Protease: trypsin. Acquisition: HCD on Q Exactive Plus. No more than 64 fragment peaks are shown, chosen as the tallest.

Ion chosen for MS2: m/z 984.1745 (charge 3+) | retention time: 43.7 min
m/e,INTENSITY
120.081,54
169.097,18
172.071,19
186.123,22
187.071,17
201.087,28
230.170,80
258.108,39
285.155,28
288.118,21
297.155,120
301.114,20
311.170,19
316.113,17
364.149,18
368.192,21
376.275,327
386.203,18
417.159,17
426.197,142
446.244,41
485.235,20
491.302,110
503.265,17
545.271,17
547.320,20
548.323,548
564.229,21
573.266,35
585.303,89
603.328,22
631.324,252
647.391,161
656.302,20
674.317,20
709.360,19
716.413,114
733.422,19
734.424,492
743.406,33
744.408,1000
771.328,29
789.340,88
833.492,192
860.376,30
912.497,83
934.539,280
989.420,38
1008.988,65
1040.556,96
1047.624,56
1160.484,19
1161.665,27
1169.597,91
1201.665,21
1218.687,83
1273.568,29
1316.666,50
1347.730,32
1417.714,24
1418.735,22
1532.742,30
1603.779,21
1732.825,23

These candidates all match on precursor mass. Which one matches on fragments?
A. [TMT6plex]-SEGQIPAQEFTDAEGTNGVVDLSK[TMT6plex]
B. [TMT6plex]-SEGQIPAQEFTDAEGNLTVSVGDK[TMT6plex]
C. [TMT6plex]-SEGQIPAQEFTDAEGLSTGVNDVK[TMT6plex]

B fits best. b and y ions matched to peaks: 16 for A, 23 for B and 16 for C.

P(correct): 0.99
Ions assigned: 744.408 = b5, 548.323 = y3, 734.424 = y5, 376.275 = y1, 934.539 = y7, 631.324 = b4, 833.492 = y6, 647.391 = y4, 426.197 = internal-PAQE, 297.155 = internal-PAQ, 716.413 = y5-H2O, 491.302 = y2, 1040.556 = b8, 1169.597 = b9, 912.497 = b7, 1218.687 = y10, 230.170 = cleaved tag, 1047.624 = y8, 120.081 = imm F, 1316.666 = b10, 446.244 = b2, 258.108 = internal-QE, 573.266 = internal-PAQEF, 1347.730 = y11, 1532.742 = b12, 201.087 = internal-AE, 285.155 = internal-GNL, 1161.665 = y9, 1417.714 = b11, 1732.825 = b14, 603.328 = a4, 1603.779 = b13, 288.118 = internal-TDA, 1201.665 = y10-NH3, 301.114 = internal-EGN, 674.317 = internal-PAQEFT, 172.071 = internal-GN, 364.149 = internal-FTD, 386.203 = internal-GNLT, 169.097 = internal-PA, 417.159 = internal-TDAE, 503.265 = b3, 316.113 = internal-DAE, 187.071 = internal-EG